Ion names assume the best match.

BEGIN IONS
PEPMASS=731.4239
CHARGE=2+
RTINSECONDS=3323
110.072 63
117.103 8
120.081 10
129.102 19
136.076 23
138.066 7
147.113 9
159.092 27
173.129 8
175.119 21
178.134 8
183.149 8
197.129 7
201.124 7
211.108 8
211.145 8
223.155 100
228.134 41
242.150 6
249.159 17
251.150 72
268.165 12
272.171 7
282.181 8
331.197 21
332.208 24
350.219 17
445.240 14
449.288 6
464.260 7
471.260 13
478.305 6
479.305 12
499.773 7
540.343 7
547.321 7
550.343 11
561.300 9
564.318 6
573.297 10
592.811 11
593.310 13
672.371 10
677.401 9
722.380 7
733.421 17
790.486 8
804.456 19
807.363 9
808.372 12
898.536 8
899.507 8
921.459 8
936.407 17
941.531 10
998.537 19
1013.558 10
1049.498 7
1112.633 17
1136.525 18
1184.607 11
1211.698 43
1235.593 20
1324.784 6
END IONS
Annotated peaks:
147.113 → y1
331.197 → y3
445.240 → y4
573.297 → y5
672.371 → y6
898.536 → y8
1013.558 → y9
1112.633 → y10
1211.698 → y11
1324.784 → y12
251.150 → b2
350.219 → b3
449.288 → b4
564.318 → b5
677.401 → b6
790.486 → b7
129.102 → y1-H2O
332.208 → b3-H2O
223.155 → a2
110.072 → imm. H
Matches: {"HIVVDLIVQNPSK": "99%"}
Modified residues: none; Calculated monoisotopic mass: 1460.8351 Da; Share of listed intensity explained: 47%; Bonds covered: 11 of 12; Protein match: Aspartokinase (MXAN_3466, Q1D6R0); Species: Myxococcus xanthus
Looks chimeric with: VQVSIEMDSGEIR, 2+, precursor 731.87. Ions: y1 175.119, b2 228.134, y5 561.300, y7 807.363, y8 936.407, y9 1049.498, y10 1136.525, y11 1235.593

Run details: Sample species: Myxococcus xanthus DK 1622. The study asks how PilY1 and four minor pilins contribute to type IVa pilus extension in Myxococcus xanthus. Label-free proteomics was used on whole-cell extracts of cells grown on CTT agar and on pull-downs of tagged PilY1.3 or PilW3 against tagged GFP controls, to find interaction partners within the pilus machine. The protease here was trypsin. Mass spectrometer: Q Exactive.